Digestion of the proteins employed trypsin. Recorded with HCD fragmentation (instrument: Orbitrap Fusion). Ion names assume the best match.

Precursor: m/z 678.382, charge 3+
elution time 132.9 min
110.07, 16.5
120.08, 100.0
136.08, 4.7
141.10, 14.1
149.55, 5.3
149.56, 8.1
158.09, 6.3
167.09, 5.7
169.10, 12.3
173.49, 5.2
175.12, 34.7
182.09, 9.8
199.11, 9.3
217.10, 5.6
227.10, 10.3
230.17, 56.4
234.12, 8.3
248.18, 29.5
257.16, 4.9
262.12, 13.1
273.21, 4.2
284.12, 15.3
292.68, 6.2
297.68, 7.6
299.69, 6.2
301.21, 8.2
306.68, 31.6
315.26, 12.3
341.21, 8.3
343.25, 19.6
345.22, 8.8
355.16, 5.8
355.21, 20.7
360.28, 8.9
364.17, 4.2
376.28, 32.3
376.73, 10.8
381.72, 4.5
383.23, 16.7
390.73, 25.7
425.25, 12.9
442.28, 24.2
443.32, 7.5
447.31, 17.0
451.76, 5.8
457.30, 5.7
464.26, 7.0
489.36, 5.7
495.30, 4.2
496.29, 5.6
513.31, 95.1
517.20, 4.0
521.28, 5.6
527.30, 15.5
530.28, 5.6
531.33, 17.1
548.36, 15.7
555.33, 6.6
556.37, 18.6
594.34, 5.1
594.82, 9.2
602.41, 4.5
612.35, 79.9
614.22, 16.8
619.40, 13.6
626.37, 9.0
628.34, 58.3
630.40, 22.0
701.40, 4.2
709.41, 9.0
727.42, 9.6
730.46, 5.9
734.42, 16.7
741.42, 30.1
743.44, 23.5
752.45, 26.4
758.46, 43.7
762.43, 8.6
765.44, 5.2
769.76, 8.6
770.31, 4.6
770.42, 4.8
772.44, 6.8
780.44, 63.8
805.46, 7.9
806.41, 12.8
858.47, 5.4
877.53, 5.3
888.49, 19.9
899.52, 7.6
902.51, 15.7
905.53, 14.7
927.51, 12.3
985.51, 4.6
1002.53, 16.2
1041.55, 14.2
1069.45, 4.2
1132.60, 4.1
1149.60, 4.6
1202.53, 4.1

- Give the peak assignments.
  376.28 -> y1 +K(+229.16) | 447.31 -> y2 +A | 548.36 -> y3 +T | 619.40 -> y4 +A | 734.42 -> y5 +D | 805.46 -> y6 +A | 902.51 -> y7 +P | 451.76 -> y7++ | 343.25 -> b1 +(+229.16)-I | 531.33 -> b3 +ST | 630.40 -> b4 +V | 758.46 -> b5 +Q | 905.53 -> b6 +F | 315.26 -> a1 | 602.41 -> a4 | 730.46 -> a5 | 877.53 -> a6 | 284.12 -> internal PAD | 355.16 -> internal PADA | 120.08 -> imm. F | 230.17 -> intact tag

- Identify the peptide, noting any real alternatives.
  (+229.16)-ISTVQFPEPADATAK(+229.16)
ID confidence: 99%

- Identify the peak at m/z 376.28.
  m/z 376.28 represents y1, namely the last residue (K), charge 1+.

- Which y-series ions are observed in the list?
  y1, y2, y3, y4, y5, y6 and y7.